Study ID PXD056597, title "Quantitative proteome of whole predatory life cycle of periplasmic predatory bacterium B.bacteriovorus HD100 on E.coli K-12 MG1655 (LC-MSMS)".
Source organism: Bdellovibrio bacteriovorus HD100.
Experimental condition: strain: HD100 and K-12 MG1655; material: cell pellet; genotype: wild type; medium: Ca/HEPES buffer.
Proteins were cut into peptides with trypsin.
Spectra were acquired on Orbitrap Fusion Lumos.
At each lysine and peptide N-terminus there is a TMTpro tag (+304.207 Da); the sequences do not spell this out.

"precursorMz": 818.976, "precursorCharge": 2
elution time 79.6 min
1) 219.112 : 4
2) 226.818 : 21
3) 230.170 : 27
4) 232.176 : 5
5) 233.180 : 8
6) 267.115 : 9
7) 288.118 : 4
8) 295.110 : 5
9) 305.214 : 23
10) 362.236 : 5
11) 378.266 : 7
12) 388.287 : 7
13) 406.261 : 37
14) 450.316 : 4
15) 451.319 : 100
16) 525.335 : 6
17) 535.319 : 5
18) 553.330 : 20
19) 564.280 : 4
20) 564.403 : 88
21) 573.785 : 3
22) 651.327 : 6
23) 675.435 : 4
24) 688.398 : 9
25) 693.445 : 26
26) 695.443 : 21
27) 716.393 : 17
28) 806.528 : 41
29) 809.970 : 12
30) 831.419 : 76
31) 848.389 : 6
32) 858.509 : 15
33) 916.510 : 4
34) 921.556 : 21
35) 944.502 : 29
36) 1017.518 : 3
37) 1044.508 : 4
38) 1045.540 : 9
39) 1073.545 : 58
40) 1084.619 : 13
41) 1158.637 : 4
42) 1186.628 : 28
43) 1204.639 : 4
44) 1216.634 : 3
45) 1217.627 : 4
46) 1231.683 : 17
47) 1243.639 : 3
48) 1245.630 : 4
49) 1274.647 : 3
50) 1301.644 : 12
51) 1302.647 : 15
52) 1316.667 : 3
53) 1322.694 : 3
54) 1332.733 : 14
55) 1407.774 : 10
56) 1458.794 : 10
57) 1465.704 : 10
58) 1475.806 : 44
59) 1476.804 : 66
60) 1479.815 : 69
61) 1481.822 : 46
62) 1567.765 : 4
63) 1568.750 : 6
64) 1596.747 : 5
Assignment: TFYDLELK
Confidence in the match: 0.99
Alternative assignments: nothing close
Mods: only the fixed ones
Protein: Putative arginase (Bd0356, Q6MQV0)
Peaks accounted for: 451.319 is y1; 564.403 is y2; 693.445 is y3; 806.528 is y4; 921.556 is y5; 1084.619 is y6; 1231.683 is y7; 406.261 is b1; 553.330 is b2; 716.393 is b3; 831.419 is b4; 944.502 is b5; 1073.545 is b6; 1186.628 is b7; 675.435 is y3-18; 535.319 is b2-18; 378.266 is a1; 525.335 is a2; 688.398 is a3; 916.510 is a5; 1158.637 is a7; 809.970 is precursor-18^2; 305.214 is whole tag